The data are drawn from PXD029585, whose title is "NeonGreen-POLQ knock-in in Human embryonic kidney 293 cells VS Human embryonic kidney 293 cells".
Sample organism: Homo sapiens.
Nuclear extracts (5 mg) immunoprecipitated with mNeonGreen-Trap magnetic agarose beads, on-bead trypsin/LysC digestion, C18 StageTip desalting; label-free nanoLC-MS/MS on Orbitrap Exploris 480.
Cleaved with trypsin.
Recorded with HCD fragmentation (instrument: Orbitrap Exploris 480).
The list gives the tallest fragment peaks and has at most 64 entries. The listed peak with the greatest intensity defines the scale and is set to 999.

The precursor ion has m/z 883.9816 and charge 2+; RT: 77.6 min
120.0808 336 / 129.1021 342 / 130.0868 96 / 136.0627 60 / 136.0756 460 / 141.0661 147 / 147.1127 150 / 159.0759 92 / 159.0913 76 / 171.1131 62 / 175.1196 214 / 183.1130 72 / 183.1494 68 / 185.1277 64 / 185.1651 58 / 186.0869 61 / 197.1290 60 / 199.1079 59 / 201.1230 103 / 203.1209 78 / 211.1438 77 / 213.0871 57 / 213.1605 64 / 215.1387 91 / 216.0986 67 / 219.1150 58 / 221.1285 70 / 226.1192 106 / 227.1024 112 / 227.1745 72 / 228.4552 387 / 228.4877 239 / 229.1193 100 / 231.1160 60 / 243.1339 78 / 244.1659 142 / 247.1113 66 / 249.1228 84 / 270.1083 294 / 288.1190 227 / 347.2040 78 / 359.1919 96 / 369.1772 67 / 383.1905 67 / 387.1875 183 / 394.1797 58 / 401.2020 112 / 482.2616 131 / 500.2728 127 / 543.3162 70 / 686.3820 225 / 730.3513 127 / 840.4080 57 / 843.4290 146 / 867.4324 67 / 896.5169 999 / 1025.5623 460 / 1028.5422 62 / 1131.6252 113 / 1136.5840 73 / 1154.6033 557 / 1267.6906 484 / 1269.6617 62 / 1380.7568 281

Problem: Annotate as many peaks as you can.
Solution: [(141.0661, "b2-H2O+"), (159.0759, "b2+"), (175.1196, "y1+"), (183.1494, "int. PL-CO"), (185.1651, "int. VL-CO"), (199.1079, "int. EP-CO"), (201.1230, "int. EV-CO"), (211.1438, "int. PL"), (213.1605, "int. VL"), (215.1387, "int. LE-CO"), (227.1024, "int. EP"), (227.1745, "int. LL"), (229.1193, "int. EV"), (243.1339, "int. LE"), (270.1083, "b3-H2O+"), (288.1190, "b3+"), (347.2040, "y3+"), (359.1919, "a4+"), (369.1772, "b4-H2O+"), (387.1875, "b4+"), (482.2616, "b5-H2O+"), (500.2728, "b5+"), (686.3820, "y6+"), (896.5169, "y8+"), (1025.5623, "y9+"), (1136.5840, "y10-H2O+"), (1154.6033, "y10+"), (1267.6906, "y11+")]

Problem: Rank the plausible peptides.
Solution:
  GTEVLLEEPLPLETAR [99%]

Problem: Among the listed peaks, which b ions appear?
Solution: b2, b3, b4 and b5.

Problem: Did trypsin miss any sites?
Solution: Missed sites: 0.

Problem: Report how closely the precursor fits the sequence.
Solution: That is an error of +1.4 ppm, since the calculated m/z is 883.9804.